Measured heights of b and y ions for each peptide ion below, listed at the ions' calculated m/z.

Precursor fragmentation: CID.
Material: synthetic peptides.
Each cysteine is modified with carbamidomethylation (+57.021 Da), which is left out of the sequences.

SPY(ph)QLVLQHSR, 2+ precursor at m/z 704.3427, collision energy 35
262.151 10 y2
399.210 29 y3
426.756 1 y7++
428.122 4 b3
490.785 3 y8++
527.268 46 y4
556.180 20 b4
573.771 3 b9++
612.300 18 y9++
617.287 2 b10++
640.353 100 y5
660.827 18 y10++
669.264 29 b5
739.421 52 y6
768.333 30 b6
852.505 25 y7
881.417 12 b7
980.564 21 y8
1009.475 13 b8
1146.534 11 b9
1223.593 6 y9
1233.566 4 b10

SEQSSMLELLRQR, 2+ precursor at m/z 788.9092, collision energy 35
303.178 8 y2
345.140 3 b3
407.748 1 y6++
432.173 3 b4
459.279 3 y3
464.290 2 y7++
519.205 1 b5
529.811 9 y8++
572.363 4 y4
573.327 13 y9++
616.843 10 y10++
650.245 4 b6
680.872 100 y11++
685.447 29 y5
701.853 2 b12++
745.393 8 y12++
763.329 4 b7
814.489 4 y6
892.372 4 b8
927.573 4 y7
1005.456 3 b9
1058.614 4 y8
1118.540 2 b10
1145.646 2 y9
1232.678 3 y10
1274.641 12 b11
1402.699 16 b12

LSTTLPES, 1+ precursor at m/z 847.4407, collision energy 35
332.145 73 y3
403.219 13 b4
445.229 9 y4
516.303 100 b5
546.277 3 y5
613.356 4 b6
647.325 4 y6
734.357 6 y7
742.398 13 b7

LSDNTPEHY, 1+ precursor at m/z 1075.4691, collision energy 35
319.140 15 y2
430.193 3 b4
448.183 3 y3
531.241 3 b5
545.235 100 y4
628.294 3 b6
646.283 13 y5
757.336 5 b7
760.326 43 y6
875.353 18 y7
894.395 85 b8
962.385 9 y8

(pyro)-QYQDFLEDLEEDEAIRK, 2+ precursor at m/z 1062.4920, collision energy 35
303.214 3 y2
403.161 25 b3
416.298 4 y3
487.335 12 y4
518.188 100 b4
551.791 4 y9++
609.304 2 y10++
616.378 37 y5
665.257 66 b5
673.825 6 y11++
730.367 7 y12++
731.405 27 y6
778.341 28 b6
803.902 81 y13++
860.447 33 y7
861.415 26 y14++
907.383 17 b7
925.444 10 y15++
989.490 46 y8
1006.976 4 y16++
1022.410 13 b8
1102.574 65 y9
1135.494 7 b9
1217.601 69 y10
1264.537 3 b10
1346.643 59 y11
1393.579 3 b11
1459.728 29 y12
1606.796 3 y13
1721.823 3 y14
1821.770 3 b15
1977.871 7 b16

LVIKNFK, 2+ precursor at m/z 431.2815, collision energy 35
147.113 2 y1
213.160 24 b2
294.181 1 y2
325.205 15 y5++
326.244 2 b3
374.739 13 y6++
408.224 9 y3
536.319 16 y4
568.382 2 b5
649.403 100 y5
715.450 3 b6
748.472 5 y6

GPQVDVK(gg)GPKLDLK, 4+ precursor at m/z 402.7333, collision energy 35
130.602 1 y2++
147.113 3 y1
155.081 4 b2
244.658 1 y4++
260.197 72 y2
283.140 5 b3
338.210 6 y8+++
357.231 3 y6++
371.233 25 y9+++
374.208 17 b10+++
382.208 7 b4
385.742 17 y7++
409.575 3 y10+++
411.903 3 b11+++
419.725 4 b7++
442.598 25 y11+++
448.235 1 b8++
450.245 100 b12+++
485.284 15 y12+++
488.308 2 y4
496.762 1 b9++
497.235 23 b5
506.811 21 y8++
517.635 24 y13+++
556.345 13 y9++
560.809 2 b10++
596.304 7 b6
613.859 7 y10++
674.865 2 b12++

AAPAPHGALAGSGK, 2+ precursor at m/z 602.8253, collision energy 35
240.134 2 b3
311.171 1 b4
447.743 17 y10++
532.309 100 y6
545.283 2 b6
567.307 5 y13++
660.367 4 y8
797.426 2 y9
894.479 18 y10
965.516 2 y11
1062.569 3 y12

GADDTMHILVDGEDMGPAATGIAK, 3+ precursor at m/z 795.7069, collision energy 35
244.093 1 b3
331.234 1 y3
359.120 2 b4
364.719 20 y8++
388.255 6 y4
393.229 3 y9++
421.179 1 b8++
458.750 6 y10++
460.167 3 b5
477.721 2 b9++
489.303 13 y5
516.263 8 y11++
527.255 4 b10++
560.340 14 y6
580.784 2 y12++
584.769 5 b11++
591.208 1 b6
609.295 7 y13++
613.280 4 b12++
631.377 5 y7
666.809 8 y14++
677.801 15 b13++
716.343 12 y15++
728.267 100 b7
735.314 47 b14++
772.885 15 y16++
785.452 100 y9
800.835 2 b15++
829.427 62 y17++
841.351 6 b8
877.872 5 b17++
897.956 2 y18++
913.390 11 b18++
916.492 23 y10
948.909 28 b19++
954.435 16 b9
963.477 4 y19++
999.433 13 b20++
1014.000 5 y20++
1027.943 6 b21++
1031.519 20 y11
1053.503 26 b10
1071.514 10 y21++
1084.485 27 b22++
1120.004 6 b23++
1129.027 3 y22++
1160.562 3 y12
1164.546 1 y23++
1168.530 9 b11
1217.583 3 y13
1225.552 4 b12
1332.610 5 y14
1354.594 4 b13
1469.621 5 b14
1600.662 2 b15
1657.683 3 b16

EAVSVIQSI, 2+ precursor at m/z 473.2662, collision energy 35
201.087 27 b2
219.134 46 y2
300.155 12 b3
347.193 58 y3
387.187 6 b4
460.277 100 y4
486.256 35 b5
559.345 8 y5
599.340 71 b6
646.377 23 y6
727.398 62 b7
814.430 54 b8
816.483 4 y8

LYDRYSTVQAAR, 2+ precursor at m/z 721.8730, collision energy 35
246.156 1 y2
277.155 1 b2
317.193 2 y3
392.182 2 b3
445.252 5 y4
499.751 1 b8++
526.286 100 y9++
544.320 5 y5
548.283 9 b4
563.780 4 b9++
583.799 6 y10++
599.299 2 b10++
645.368 8 y6
665.331 2 y11++
711.346 2 b5
732.400 16 y7
798.378 2 b6
895.463 31 y8
899.426 3 b7
998.494 8 b8
1126.553 8 b9
1197.590 7 b10
1268.627 17 b11

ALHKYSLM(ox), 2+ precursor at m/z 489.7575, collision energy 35
166.053 6 y1
185.128 2 b2
279.137 2 y2
322.187 7 b3
366.169 12 y3
397.697 100 y6++
407.235 3 b7++
450.282 2 b4
454.239 8 y7++
529.233 3 y4
613.346 2 b5
657.328 14 y5
700.378 2 b6
794.387 12 y6
813.462 8 b7

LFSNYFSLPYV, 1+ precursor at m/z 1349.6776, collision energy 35
491.286 1 y4
625.298 4 b5
725.387 2 y6
772.366 11 b6
859.398 9 b7
888.450 2 y7
972.483 100 b8
1069.535 2 b9
1089.525 2 y9
1232.599 12 b10